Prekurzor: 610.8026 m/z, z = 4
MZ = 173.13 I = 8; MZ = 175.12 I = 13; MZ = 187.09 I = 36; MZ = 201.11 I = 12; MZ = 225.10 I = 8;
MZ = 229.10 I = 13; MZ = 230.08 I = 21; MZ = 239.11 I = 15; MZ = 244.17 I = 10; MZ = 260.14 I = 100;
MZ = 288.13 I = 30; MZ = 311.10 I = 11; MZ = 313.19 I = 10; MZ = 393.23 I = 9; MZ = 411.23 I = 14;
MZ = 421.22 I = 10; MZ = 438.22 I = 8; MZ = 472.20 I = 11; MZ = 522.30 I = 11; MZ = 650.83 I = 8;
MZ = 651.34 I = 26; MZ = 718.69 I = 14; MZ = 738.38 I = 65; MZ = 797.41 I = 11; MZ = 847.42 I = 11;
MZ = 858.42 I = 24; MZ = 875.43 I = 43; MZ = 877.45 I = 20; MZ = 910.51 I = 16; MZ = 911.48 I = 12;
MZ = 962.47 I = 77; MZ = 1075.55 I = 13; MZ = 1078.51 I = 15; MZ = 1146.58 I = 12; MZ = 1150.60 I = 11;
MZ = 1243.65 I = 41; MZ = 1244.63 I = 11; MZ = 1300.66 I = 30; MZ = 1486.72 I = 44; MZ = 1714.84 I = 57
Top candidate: TWSLTHPMWGPALSHSEYLAR 0.99
Chemical formula: C112H162N30O30S; Calculated monoisotopic mass: 2439.1794 Da; Matched intensity: 70%; Protein: LYC1 C-terminal domain-containing protein (SMACR_03064, A0A8S8ZV68); Protein positions: 31-51; Precursor neutral mass: 2439.181 Da
Annotated peaks: 175.12 -> y(1), 201.11 -> internal PM-CO, 225.10 -> internal SH, 229.10 -> internal PM, 239.11 -> internal TH, 260.14 -> a(2), 288.13 -> b(2), 438.22 -> y(7) 2+, 472.20 -> internal PMWG, 522.30 -> y(4), 650.83 -> y(12) 2+, 651.34 -> y(5), 738.38 -> y(6), 875.43 -> y(7), 962.47 -> y(8), 1075.55 -> y(9), 1146.58 -> y(10), 1243.65 -> y(11), 1300.66 -> y(12), 1486.72 -> y(13), 1714.84 -> y(15)

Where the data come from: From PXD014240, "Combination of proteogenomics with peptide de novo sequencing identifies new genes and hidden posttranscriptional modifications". Organism of origin: Sordaria macrospora. Experimental condition: strain: R19027 (wild type); genotype: wild type; genome: PRJNA391581; material: mycelium; time: 7 days; medium: BMM liquid medium; method: trypsin digestion, pH 8. Proteins were proteolysed with trypsin.